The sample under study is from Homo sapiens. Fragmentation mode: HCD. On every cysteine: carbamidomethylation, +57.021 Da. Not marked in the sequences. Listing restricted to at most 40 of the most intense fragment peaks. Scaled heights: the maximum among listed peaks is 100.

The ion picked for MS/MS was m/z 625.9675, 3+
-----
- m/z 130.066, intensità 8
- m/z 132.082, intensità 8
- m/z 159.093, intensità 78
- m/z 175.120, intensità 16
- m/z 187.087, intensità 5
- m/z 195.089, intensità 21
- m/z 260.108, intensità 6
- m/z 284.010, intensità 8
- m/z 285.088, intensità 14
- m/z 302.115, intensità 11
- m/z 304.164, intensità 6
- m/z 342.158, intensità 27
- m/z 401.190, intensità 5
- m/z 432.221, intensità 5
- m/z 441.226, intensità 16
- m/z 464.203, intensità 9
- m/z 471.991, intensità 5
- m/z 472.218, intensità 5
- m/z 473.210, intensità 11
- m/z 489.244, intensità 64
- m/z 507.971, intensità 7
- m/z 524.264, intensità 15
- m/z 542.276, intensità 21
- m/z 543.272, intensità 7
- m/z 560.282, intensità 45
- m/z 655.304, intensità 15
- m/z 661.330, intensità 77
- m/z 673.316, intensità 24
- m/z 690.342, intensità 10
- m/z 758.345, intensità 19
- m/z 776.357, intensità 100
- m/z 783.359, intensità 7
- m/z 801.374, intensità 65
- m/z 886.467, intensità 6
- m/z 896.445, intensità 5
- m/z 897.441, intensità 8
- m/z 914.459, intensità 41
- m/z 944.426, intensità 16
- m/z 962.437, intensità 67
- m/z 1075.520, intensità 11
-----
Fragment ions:
y1 +R: 175.120
y2 +E: 304.164
y3 +Q: 432.221
y4 +G: 489.244
y5 +A: 560.282
y6 +T: 661.330
y7 +D: 776.357
y8 +W: 962.437
y9 +I: 1075.520
b2 +GH: 195.089
b3 +F: 342.158
b4 +V: 441.226
b5 +T: 542.276
b6 +M: 673.316
b7 +Q: 801.374
b7++: 401.190
b8 +I: 914.459
y4-NH3: 472.218
y7-H2O: 758.345
y8-H2O: 944.426
y8-NH3++: 473.210
b5-H2O: 524.264
b6-H2O: 655.304
b7-H2O: 783.359
b8-H2O: 896.445
b8-NH3: 897.441
a8: 886.467
internal MQ: 260.108
internal WD: 302.115
W immonium: 159.093
Rank 1: GHFVTMQIWDTAGQER
Reliability: 99%
Chemical formula: C82H122N24O25S | Monoisotopic mass: 1874.8734 Da | Mass error: +3.9 ppm | Protein: Ras-related protein Rab-9A (RAB9A, P51151) | Species: Homo sapiens | Neutral mass: 1874.881 Da